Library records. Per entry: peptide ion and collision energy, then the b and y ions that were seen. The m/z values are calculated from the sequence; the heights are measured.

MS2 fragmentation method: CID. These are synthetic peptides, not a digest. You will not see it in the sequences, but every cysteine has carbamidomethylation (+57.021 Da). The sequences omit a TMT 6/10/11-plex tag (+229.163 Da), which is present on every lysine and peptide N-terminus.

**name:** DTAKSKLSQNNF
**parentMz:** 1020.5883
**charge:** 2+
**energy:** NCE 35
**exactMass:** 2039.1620
# M/Z height Ion
345.20 50 b1
446.24 30 b2
517.28 20 b3
659.92 150 b6++
716.46 250 b7++
759.98 120 b8++
762.45 40 y9++
797.97 40 y10++
824.01 320 b9++
848.49 1000 y11++
874.54 140 b4
881.03 580 b10++
938.05 1000 b11++
961.57 50 b5
1079.60 60 y7
1166.64 150 y8
1318.83 50 b6
1431.91 50 b7
1518.95 20 b8
1523.89 40 y9
1594.93 20 y10
1695.98 70 y11

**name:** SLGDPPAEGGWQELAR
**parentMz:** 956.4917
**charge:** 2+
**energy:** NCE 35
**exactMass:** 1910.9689
# M/Z height Ion
317.20 20 b1
430.29 20 b2
487.31 30 b3
558.78 10 y10++
602.33 930 b4
655.83 10 y12++
867.48 30 b7
916.46 60 y8
996.52 20 b8
1045.51 10 y9
1116.54 20 y10
1213.60 20 y11
1310.65 1000 y12
1482.70 10 y14
1737.86 10 b15

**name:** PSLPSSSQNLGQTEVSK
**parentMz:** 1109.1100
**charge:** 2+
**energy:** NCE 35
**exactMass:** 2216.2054
# M/Z height Ion
376.28 90 y1
414.26 310 b2
463.31 250 y2
527.34 480 b3
562.38 210 y3
624.39 20 b4
691.42 120 y4
711.42 90 b5
792.47 220 y5
798.46 90 b6
845.94 60 y14++
885.49 90 b7
902.49 70 y15++
920.53 60 y6
977.55 510 y7
1013.55 120 b8
1090.63 220 y8
1127.59 220 b9
1204.67 190 y9
1240.67 260 b10
1297.69 100 b11
1332.73 70 y10
1419.76 130 y11
1425.75 160 b12
1506.80 110 y12
1526.80 60 b13
1593.83 60 y13
1655.84 200 b14
1690.88 1000 y14
1754.91 150 b15
1803.96 50 y15
1841.94 90 b16
1891.00 30 y16

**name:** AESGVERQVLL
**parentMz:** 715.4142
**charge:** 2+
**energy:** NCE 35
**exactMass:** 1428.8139
# M/Z height Ion
245.19 20 y2
301.21 71 b1
314.71 41 y5++
344.25 31 y3
379.23 10 y6++
428.77 10 y7++
430.25 153 b2
457.28 92 y8++
472.31 82 y4
479.76 173 b7++
500.79 122 y9++
517.28 71 b3
543.79 265 b8++
565.31 51 y10++
574.30 82 b4
593.32 531 b9++
628.41 214 y5
649.87 1000 b10++
673.37 214 b5
757.46 20 y6
802.41 204 b6
856.53 20 y7
913.55 71 y8
958.52 41 b7
1000.58 184 y9
1086.57 51 b8
1129.62 71 y10
1185.64 20 b9

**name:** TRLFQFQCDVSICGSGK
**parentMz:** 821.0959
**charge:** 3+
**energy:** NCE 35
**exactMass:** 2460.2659
# M/Z height Ion
369.19 68 y5++
376.28 136 y1
433.30 159 y2
487.32 23 b2
511.80 45 b6++
520.33 136 y3
576.30 114 y9++
577.35 500 y4
600.40 23 b3
655.85 23 b8++
656.32 91 y10++
713.36 1000 b9++
720.34 136 y11++
737.38 750 y5
747.47 114 b4
762.90 750 b10++
793.88 114 y12++
806.41 750 b11++
850.47 227 y6
862.95 136 b12++
875.53 45 b5
937.50 409 y7
942.97 182 b13++
971.48 159 b14++
987.98 23 y15++
1015.00 159 b15++
1022.60 45 b6
1036.57 341 y8
1043.51 68 b16++
1066.03 23 y16++
1150.66 45 b7
1151.59 205 y9
1311.62 45 y10
1425.71 45 b9
1524.78 45 b10
1611.82 23 b11
1724.90 45 b12

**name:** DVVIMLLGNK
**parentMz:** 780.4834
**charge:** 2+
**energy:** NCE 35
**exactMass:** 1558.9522
# M/Z height Ion
345.20 340 b1
376.28 180 y1
444.27 440 b2
490.32 650 y2
543.33 690 b3
547.34 1000 y3
656.42 730 b4
660.42 640 y4
773.51 320 y5
787.46 320 b5
900.54 620 b6
904.55 540 y6
1013.63 460 b7
1017.63 480 y7
1070.65 110 b8
1116.70 290 y8
1184.69 60 b9
1215.77 130 y9